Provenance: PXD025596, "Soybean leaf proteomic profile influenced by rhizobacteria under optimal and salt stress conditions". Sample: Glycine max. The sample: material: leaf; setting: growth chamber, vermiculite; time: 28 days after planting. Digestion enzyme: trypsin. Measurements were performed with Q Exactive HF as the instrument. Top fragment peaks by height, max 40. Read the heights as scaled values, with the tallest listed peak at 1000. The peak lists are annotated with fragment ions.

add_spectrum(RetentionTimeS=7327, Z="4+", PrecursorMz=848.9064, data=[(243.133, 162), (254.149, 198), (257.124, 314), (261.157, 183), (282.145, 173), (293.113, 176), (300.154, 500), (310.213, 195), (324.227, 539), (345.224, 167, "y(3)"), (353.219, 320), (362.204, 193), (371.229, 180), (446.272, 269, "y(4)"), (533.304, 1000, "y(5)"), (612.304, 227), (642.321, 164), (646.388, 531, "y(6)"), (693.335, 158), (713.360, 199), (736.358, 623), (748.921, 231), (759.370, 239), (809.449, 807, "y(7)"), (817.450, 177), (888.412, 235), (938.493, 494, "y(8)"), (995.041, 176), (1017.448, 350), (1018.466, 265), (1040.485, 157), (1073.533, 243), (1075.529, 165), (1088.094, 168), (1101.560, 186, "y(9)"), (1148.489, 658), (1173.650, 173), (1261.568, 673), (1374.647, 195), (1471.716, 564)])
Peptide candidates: {"GLVDSLFQAPQDAGTHYAVM(+15.99)SSYEYLSTGLR": "toss-up, 60%"}